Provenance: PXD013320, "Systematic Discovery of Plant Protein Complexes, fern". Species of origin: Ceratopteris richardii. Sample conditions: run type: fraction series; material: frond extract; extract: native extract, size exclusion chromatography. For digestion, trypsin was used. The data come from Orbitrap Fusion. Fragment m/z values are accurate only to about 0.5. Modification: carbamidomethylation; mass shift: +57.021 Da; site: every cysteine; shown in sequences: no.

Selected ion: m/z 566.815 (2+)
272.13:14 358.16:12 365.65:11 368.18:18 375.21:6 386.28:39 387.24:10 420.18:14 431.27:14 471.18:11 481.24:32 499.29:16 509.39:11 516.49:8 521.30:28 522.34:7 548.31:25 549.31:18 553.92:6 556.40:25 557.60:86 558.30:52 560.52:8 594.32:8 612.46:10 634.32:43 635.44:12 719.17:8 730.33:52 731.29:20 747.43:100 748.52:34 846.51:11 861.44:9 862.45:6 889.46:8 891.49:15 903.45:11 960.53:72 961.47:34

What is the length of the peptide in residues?
It has 12 residues.

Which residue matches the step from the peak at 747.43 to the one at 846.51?
A gap of 99.08 fits valine (V), residue mass 99.07.

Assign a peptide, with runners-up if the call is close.
TAGGVLLTDSAK
Match confidence: confident

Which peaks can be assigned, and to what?
420.18: y4 | 521.30: y5 | 634.32: y6 | 747.43: y7 | 846.51: y8 | 903.45: y9 | 960.53: y10 | 516.49: y11++ | 386.28: b5 | 499.29: b6 | 612.46: b7 | 368.18: b5-H2O | 594.32: b7-H2O | 358.16: a5 | 481.24: b6-H2O or y10++ | 557.60: parent-H2O++ | 387.24: b5 13C | 522.34: y5 13C | 635.44: y6 13C | 748.52: y7 13C | 961.47: y10 13C

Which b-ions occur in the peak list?
b5, b6 and b7.

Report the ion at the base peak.
That's y7 at m/z 747.43, in other words the last 7 residues (LLTDSAK), charge 1+.

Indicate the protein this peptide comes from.
20 kDa chaperonin, chloroplastic (KP509_14G038800, A0A8T2T793), residues 175 to 186; it is shared, with other genes numbering 2.

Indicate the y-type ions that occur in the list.
y4, y5, y6, y7, y8, y9, y10 and y11.